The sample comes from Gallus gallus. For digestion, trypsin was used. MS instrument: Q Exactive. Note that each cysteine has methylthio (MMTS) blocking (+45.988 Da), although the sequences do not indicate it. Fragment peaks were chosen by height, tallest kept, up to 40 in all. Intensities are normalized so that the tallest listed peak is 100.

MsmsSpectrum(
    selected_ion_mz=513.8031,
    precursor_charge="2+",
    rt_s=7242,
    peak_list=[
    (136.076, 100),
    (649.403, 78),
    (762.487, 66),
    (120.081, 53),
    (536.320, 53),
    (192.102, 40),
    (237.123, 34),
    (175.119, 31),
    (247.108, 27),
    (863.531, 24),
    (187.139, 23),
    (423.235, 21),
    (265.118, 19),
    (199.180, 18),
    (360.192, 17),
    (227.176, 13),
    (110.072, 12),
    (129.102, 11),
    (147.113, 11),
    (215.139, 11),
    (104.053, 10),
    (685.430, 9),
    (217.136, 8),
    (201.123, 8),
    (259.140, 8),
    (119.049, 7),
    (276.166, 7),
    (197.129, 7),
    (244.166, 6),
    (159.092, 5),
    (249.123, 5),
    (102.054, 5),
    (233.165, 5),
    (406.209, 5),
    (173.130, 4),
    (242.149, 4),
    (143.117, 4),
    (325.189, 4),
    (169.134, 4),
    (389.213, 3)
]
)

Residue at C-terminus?
Arginine, R.

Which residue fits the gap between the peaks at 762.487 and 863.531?
Here the gap is 101.044, a match for threonine (T) with its residue mass of 101.048.

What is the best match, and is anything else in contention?
YTILLFTR - firm, 99%

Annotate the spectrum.
120.081 is Imm-F; 136.076 is Imm-Y; 175.119 is y1; 197.129 is internal TI-H2O; 199.180 is internal IL-CO; 215.139 is internal TI; 227.176 is internal IL; 237.123 is a2; 247.108 is b2-H2O; 249.123 is internal FT; 259.140 is y2-NH3; 265.118 is b2; 276.166 is y2; 360.192 is b3-H2O; 406.209 is y3-NH3; 423.235 is y3; 536.320 is y4; 649.403 is y5; 762.487 is y6; 863.531 is y7